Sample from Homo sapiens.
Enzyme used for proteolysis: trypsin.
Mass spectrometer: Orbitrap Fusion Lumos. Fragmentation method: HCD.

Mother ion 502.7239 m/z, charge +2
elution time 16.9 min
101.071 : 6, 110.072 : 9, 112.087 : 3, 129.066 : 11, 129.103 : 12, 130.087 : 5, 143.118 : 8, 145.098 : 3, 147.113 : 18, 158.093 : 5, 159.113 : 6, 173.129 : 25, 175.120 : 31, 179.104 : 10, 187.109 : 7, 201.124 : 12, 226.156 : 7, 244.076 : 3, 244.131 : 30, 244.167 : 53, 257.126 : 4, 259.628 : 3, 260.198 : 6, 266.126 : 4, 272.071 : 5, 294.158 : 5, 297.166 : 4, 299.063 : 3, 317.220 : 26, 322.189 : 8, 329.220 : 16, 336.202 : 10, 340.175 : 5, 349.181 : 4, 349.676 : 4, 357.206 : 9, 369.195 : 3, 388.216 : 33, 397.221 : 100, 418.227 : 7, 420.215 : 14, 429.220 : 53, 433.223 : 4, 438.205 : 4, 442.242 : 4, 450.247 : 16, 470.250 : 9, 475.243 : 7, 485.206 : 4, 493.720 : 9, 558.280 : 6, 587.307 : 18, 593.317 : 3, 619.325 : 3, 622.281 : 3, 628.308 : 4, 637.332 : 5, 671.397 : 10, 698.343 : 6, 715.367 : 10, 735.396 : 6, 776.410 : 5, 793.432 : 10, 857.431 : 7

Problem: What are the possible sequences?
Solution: EC[+57.0215]QHQFR, secure, 99%

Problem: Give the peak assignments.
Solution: {"y1": 175.120, "y4": 587.307, "y3": 450.247, "y5": 715.367, "parent-H2O++": 493.720, "imm(H)": 110.072, "y2": 322.189, "imm(Q)": 101.071, "y5-NH3": 698.343, "y4++": 294.158, "y1-NH3": 158.093, "b2-H2O": 272.071, "y5-NH3++": 349.676, "y6++": 438.205, "y3-NH3": 433.223, "imm(R-NH3)": 112.087}

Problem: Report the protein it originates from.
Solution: Protein Wnt-2 (WNT2, P09544), residues 75 to 81; number of other genes with the same peptide: 5.

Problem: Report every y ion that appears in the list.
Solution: y1, y2, y3, y4, y5 and y6.